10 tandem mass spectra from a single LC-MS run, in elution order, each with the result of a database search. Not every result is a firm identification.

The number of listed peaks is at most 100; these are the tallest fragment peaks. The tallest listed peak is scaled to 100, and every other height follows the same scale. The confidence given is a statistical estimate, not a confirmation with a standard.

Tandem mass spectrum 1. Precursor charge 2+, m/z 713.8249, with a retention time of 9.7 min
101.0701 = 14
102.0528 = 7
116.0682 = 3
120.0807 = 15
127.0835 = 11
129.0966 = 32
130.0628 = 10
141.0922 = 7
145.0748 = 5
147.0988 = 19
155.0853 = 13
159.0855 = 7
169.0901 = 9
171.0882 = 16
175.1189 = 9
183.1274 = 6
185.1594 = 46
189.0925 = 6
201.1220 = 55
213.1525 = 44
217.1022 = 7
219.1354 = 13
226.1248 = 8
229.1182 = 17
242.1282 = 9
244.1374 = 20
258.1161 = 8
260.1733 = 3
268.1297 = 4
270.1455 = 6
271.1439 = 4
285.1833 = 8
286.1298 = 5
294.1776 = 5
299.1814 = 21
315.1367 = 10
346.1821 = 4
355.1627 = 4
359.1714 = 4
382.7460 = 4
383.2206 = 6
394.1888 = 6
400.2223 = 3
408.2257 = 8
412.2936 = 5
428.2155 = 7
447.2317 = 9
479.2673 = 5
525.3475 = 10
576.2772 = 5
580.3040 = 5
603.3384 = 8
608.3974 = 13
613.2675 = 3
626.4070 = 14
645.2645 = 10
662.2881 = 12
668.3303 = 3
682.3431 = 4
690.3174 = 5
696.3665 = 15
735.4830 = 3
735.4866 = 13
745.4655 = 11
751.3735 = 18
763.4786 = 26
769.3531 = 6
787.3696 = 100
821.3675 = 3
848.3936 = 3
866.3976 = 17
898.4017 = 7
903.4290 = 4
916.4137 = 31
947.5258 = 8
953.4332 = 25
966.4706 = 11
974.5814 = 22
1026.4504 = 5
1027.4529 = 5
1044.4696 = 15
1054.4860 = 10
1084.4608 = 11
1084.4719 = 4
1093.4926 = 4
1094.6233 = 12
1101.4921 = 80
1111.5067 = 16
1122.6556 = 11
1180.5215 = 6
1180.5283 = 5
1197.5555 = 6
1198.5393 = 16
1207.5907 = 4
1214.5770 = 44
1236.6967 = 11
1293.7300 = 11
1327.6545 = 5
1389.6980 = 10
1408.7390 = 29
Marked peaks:
120.0807 → imm F
201.1220 → a2
229.1182 → b2
294.1776 → y2
355.1627 → b4-H2O
408.2257 → y3
479.2673 → y4
580.3040 → y5
751.3735 → y7
848.3936 → y8-H2O
866.3976 → y8
953.4332 → y9
1054.4860 → y10
1093.4926 → y11-H2O
1111.5067 → y11
1180.5215 → y12-H2O
1198.5393 → y12
Likeliest peptide: DLSGTSDGNTANFK, probability 0.99
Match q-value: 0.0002
Order not fixed by the main ion series: D1-L2, G8-N9, F13-K14

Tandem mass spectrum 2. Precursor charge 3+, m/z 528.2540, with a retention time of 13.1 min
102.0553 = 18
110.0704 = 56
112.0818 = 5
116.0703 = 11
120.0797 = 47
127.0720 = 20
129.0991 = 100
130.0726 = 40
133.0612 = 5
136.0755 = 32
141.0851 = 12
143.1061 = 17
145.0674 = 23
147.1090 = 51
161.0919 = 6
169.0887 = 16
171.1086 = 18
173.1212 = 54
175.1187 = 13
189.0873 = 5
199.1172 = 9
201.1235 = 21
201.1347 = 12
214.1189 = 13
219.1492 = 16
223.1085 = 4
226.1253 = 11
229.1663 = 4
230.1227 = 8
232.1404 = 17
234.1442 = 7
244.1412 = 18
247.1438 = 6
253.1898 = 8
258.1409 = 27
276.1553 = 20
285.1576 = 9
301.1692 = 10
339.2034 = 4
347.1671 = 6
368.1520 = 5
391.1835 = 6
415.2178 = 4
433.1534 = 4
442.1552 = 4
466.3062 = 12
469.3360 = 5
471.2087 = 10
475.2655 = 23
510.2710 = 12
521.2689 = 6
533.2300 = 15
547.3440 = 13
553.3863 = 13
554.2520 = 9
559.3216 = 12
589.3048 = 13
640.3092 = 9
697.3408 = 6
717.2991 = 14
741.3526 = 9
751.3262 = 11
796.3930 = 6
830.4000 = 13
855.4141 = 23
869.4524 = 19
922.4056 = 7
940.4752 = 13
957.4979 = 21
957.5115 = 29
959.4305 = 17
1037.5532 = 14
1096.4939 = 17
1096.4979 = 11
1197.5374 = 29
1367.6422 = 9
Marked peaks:
102.0553 → imm E
110.0704 → imm H
136.0755 → imm Y
214.1189 → b2
258.1409 → y2-H2O
276.1553 → y2
285.1576 → b3
391.1835 → y3
471.2087 → y7-H2O 2+
554.2520 → y4
717.2991 → y5
741.3526 → y12 2+
830.4000 → y6
959.4305 → y7
1096.4939 → y8
1197.5374 → y9
1367.6422 → y11
Likeliest peptide: VNAVTHELYYDEK via the M+2 peak, probability 0.85
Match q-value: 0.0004
Order not fixed by the main ion series: E12-K13

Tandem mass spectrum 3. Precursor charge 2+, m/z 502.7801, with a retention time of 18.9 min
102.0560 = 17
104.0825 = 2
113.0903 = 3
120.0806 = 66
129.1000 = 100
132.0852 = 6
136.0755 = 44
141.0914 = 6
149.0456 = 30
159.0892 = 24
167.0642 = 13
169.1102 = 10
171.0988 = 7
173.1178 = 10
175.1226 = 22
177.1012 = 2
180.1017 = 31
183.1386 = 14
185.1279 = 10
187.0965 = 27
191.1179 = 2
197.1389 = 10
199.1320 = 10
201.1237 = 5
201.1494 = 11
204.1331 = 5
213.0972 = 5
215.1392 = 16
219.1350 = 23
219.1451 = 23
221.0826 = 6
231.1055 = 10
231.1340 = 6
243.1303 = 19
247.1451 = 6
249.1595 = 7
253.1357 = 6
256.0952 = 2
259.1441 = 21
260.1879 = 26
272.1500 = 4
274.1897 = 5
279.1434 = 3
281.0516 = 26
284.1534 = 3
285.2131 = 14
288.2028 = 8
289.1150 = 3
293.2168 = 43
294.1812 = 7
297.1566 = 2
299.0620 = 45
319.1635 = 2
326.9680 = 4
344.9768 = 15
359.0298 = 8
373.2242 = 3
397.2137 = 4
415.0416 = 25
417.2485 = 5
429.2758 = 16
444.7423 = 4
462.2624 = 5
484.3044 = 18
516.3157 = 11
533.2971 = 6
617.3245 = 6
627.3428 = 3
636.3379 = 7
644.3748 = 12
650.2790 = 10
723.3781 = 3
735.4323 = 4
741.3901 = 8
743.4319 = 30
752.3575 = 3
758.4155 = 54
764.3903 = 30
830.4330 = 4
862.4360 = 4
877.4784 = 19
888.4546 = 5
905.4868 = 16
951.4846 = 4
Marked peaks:
102.0560 → imm E
120.0806 → imm F
247.1451 → b2
288.2028 → y2
417.2485 → y3
516.3157 → y4
627.3428 → y5-NH3
644.3748 → y5
741.3901 → y6-NH3
758.4155 → y6
830.4330 → b7
888.4546 → y7-NH3
905.4868 → y7
Likeliest peptide: VFNQVEIR, probability 0.98
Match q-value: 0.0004
Order not fixed by the main ion series: none

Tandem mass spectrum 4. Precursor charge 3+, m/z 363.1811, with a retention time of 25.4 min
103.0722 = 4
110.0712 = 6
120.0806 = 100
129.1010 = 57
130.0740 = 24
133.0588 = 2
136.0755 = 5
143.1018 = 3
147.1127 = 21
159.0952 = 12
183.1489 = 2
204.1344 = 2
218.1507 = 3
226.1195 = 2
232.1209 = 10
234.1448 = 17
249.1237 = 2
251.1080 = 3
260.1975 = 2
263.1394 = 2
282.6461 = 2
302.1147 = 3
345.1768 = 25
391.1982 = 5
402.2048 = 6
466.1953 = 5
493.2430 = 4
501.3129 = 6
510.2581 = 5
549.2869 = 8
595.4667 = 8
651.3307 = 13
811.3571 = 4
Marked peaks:
120.0806 → imm F
129.1010 → y1-H2O
130.0740 → b2-NH3 2+
147.1127 → y1
234.1448 → y2
302.1147 → int DW
345.1768 → y3-H2O
391.1982 → b3
510.2581 → y4
811.3571 → y6
Likeliest peptide: FKDWFESK via the M+1 peak, probability 0.99
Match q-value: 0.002
Order not fixed by the main ion series: F1-K2, F5-E6

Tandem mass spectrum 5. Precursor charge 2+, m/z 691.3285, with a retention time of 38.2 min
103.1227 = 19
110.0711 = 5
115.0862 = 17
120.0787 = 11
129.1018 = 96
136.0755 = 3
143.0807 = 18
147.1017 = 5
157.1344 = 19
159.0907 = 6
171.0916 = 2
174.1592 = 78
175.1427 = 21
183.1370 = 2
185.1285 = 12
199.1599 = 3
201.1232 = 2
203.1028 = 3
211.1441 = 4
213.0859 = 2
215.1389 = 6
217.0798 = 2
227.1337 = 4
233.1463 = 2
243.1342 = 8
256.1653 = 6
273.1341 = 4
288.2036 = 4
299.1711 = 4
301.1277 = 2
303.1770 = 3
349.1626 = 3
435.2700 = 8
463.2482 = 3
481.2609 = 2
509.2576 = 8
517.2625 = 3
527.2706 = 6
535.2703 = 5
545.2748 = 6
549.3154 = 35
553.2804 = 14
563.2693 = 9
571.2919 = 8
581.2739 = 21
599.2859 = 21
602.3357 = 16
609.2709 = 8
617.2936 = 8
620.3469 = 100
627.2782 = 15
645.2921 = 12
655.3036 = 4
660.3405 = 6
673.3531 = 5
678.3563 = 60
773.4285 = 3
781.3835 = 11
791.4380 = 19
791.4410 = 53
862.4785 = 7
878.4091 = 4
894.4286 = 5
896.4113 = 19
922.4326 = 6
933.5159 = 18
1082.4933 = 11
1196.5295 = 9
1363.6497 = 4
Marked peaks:
120.0787 → imm F
157.1344 → a2
159.0907 → imm W
185.1285 → b2
299.1711 → b3
303.1770 → y2
781.3835 → y6
896.4113 → y7
1082.4933 → y8
1196.5295 → y9
Likeliest peptide: AINWDTTFEQR via the M+1 peak, probability 0.75

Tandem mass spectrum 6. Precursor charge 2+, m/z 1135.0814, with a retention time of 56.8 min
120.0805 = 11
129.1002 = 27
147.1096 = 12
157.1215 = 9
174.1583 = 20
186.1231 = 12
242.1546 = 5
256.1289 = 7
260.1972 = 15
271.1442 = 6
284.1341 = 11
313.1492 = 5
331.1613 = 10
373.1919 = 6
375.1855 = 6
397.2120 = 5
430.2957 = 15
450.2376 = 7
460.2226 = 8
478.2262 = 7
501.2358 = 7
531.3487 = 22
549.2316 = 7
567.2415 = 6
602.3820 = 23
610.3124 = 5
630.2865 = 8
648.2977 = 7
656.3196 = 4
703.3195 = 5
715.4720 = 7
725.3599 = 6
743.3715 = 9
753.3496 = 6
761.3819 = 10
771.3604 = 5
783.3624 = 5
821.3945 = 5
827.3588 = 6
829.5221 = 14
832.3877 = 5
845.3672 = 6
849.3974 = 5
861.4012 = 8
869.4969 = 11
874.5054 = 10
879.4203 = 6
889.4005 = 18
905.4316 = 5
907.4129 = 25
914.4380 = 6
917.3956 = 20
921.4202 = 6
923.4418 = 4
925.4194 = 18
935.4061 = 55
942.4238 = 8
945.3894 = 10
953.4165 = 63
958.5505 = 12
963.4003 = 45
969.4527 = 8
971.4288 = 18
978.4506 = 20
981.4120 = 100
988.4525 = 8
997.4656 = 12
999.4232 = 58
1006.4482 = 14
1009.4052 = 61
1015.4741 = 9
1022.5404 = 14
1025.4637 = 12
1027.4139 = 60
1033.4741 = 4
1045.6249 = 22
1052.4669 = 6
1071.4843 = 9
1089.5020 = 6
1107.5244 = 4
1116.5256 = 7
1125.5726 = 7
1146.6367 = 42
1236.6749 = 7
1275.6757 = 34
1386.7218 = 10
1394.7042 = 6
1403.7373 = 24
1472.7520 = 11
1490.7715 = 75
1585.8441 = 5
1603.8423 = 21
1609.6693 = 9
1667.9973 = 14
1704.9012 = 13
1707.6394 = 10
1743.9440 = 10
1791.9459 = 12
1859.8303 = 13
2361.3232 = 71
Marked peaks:
120.0805 → imm F
256.1289 → b3-H2O
260.1972 → y2
313.1492 → b4-H2O
331.1613 → b4
430.2957 → y4
450.2376 → a5
460.2226 → b5-H2O
478.2262 → b5
531.3487 → y5
602.3820 → y6
648.2977 → b7-H2O
715.4720 → y7
761.3819 → b8-H2O
829.5221 → y8
958.5505 → y9
1146.6367 → y11
1275.6757 → y12
1386.7218 → y13-NH3
1403.7373 → y13
1472.7520 → y14-H2O
1490.7715 → y14
1585.8441 → y15-H2O
1603.8423 → y15
1704.9012 → y16
1791.9459 → y17
Likeliest peptide: SSVGFSTLSQETSENLATGILK, probability 0.99
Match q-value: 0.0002
Order not fixed by the main ion series: S1-G4, T12-S13, G19-I20, L21-K22

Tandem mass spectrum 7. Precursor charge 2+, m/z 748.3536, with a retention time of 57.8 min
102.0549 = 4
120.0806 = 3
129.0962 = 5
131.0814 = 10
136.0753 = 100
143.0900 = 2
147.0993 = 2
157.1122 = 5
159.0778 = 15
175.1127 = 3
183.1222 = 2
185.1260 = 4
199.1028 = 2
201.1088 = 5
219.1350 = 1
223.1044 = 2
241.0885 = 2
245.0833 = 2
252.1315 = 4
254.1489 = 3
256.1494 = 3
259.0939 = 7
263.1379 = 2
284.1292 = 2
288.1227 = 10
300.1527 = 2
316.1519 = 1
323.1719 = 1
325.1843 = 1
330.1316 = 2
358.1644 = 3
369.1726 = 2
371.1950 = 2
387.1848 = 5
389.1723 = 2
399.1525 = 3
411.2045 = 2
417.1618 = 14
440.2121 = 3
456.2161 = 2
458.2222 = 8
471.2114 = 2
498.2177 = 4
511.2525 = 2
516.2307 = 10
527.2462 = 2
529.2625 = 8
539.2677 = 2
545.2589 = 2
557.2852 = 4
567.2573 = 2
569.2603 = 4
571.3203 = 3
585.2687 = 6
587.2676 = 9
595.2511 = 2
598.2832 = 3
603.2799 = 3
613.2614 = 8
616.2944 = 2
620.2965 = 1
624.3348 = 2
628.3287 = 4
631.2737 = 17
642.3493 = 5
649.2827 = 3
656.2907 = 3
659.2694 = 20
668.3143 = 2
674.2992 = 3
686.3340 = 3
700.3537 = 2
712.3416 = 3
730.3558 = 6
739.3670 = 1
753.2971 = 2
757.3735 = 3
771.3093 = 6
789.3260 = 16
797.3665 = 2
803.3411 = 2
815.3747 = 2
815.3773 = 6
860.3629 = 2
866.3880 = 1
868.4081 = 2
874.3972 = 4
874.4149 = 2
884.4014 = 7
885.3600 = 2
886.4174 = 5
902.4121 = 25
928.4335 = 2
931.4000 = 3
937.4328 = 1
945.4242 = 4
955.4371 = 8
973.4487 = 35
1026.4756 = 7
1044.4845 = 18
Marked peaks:
102.0549 → a1
288.1227 → y3
316.1519 → b3
456.2161 → y5
527.2462 → y6
797.3665 → b9-H2O
815.3773 → b9
866.3880 → y11
937.4328 → y12
Likeliest peptide: ESVKDAAGGPGAPADPG, probability 0.40

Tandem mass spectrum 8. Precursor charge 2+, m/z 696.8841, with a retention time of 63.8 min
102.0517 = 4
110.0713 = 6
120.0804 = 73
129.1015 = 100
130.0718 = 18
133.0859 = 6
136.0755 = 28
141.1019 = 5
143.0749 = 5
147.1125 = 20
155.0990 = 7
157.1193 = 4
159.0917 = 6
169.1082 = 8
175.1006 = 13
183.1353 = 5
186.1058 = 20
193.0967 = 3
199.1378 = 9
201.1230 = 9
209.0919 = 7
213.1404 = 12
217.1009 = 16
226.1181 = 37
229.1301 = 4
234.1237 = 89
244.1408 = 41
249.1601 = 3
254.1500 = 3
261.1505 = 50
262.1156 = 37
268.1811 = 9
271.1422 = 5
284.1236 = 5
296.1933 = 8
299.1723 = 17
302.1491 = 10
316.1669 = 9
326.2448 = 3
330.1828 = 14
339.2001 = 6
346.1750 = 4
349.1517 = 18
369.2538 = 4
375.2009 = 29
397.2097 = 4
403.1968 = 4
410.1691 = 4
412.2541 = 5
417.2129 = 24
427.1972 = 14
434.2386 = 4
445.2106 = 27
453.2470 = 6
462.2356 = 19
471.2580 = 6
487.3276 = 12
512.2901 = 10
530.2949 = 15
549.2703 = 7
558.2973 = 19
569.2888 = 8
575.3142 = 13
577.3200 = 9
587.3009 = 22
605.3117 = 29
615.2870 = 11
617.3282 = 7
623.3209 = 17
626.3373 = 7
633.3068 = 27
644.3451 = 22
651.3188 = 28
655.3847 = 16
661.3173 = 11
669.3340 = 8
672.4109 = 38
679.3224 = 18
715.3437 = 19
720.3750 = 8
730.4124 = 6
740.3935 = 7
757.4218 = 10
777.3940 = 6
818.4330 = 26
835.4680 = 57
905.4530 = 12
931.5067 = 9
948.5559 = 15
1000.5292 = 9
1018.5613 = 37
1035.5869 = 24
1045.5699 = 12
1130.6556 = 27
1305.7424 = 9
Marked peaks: none made
Likeliest peptide: unidentified

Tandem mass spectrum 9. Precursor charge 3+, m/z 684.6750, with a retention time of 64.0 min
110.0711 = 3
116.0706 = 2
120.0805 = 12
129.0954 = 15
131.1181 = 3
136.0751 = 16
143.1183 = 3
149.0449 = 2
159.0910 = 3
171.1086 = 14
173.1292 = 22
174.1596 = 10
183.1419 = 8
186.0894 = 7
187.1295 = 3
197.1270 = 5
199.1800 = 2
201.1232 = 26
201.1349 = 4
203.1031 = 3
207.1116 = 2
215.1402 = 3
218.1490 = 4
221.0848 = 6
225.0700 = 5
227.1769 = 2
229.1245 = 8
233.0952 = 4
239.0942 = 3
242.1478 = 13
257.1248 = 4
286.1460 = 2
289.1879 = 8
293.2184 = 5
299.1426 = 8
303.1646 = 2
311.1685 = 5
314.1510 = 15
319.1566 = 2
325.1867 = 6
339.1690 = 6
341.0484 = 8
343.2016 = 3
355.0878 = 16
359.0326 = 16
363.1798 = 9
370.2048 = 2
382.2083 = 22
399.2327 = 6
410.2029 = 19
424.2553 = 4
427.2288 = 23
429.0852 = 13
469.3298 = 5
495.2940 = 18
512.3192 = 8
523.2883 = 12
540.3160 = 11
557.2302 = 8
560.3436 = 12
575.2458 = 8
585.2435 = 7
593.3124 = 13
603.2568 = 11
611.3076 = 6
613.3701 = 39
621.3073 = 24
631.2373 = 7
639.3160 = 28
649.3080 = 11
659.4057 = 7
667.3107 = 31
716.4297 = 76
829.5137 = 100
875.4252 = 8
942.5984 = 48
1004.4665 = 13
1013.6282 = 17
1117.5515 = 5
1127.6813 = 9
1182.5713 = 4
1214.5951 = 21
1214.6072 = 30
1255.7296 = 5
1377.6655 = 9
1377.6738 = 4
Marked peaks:
110.0711 → imm H
120.0805 → imm F
136.0751 → imm Y
173.1292 → a2
201.1232 → b2
363.1798 → y3
424.2553 → b4-H2O
875.4252 → y7
1004.4665 → y8
1117.5515 → y9
1214.5951 → y10
1377.6655 → y11
Likeliest peptide: SLLQTMYPIEFIHDGMR via the M+1 peak, probability 0.85
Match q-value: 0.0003
Order not fixed by the main ion series: S1-L2, L3-M6, F11-D14, G15-R17

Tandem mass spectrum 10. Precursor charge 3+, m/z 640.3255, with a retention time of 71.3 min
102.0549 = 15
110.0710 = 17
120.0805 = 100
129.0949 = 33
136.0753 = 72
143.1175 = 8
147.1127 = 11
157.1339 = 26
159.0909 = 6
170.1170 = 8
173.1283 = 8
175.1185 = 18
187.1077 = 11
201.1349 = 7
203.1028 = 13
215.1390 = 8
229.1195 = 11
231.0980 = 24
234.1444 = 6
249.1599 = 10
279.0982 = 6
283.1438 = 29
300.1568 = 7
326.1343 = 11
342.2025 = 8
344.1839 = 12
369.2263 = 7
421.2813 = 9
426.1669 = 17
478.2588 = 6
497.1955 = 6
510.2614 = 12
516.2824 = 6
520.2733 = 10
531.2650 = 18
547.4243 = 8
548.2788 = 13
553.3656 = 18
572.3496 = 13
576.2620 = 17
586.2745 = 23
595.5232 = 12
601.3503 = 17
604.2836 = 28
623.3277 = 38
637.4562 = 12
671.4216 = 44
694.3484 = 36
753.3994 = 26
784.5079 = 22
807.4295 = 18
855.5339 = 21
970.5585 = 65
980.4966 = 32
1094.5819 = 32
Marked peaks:
102.0549 → imm E
120.0805 → imm F
136.0753 → imm Y
147.1127 → y1
203.1028 → a2
231.0980 → b2
234.1444 → y2
344.1839 → b3
520.2733 → y10-H2O 2+
548.2788 → y5-H2O
694.3484 → y7
807.4295 → y8
Likeliest peptide: TELIEQFSYLAGNAFSK via the M+1 peak, probability 0.80

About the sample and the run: Digestion of the proteins employed trypsin.